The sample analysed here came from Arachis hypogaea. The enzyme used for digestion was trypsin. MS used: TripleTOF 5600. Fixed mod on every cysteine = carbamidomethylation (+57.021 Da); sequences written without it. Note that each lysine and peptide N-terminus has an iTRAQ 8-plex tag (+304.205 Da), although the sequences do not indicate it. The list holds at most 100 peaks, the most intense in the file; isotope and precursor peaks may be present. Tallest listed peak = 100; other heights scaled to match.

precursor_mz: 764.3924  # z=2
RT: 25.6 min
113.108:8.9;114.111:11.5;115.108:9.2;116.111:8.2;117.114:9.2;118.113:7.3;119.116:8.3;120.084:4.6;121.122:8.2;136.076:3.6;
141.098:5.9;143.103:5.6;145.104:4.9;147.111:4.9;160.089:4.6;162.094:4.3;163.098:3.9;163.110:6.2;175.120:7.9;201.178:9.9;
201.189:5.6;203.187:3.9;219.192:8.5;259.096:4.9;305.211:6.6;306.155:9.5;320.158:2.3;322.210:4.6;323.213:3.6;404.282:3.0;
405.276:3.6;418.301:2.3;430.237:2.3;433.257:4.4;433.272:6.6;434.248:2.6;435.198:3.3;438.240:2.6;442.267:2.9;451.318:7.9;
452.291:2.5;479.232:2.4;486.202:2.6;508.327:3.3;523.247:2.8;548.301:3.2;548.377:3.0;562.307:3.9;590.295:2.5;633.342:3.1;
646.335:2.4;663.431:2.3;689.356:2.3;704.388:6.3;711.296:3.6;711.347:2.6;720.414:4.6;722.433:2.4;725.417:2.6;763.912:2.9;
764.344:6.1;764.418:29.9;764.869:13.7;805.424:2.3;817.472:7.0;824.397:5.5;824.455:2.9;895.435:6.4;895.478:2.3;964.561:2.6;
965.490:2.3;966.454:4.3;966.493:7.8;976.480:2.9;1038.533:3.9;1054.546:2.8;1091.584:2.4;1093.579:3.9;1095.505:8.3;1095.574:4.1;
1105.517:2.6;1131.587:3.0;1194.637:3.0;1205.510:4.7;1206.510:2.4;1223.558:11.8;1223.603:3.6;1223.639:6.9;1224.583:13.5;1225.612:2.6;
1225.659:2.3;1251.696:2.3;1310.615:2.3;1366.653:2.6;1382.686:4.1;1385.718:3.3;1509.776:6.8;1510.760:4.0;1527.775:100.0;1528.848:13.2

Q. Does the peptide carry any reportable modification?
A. No modifications to list.

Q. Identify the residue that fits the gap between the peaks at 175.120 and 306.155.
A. The gap equals 131.035 and corresponds to methionine (M), which has a residue mass of 131.040.

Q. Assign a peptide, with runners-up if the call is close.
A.
- QEAALFEEMR	almost certain

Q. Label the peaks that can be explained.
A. 113.108 = reporter; 114.111 = reporter; 115.108 = reporter; 116.111 = reporter; 117.114 = reporter; 118.113 = reporter; 119.116 = reporter; 121.122 = reporter; 175.120 = y(1); 305.211 = tag ion; 306.155 = y(2); 405.276 = a(1); 433.272 = b(1); 435.198 = y(3); 562.307 = b(2); 633.342 = b(3); 704.388 = b(4); 817.472 = b(5); 824.397 = y(6); 895.435 = y(7); 966.454 = y(8); 1093.579 = b(7); 1095.505 = y(9); 1527.775 = precursor

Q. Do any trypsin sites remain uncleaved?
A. No missed cleavages.

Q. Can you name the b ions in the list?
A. b1, b2, b3, b4, b5 and b7.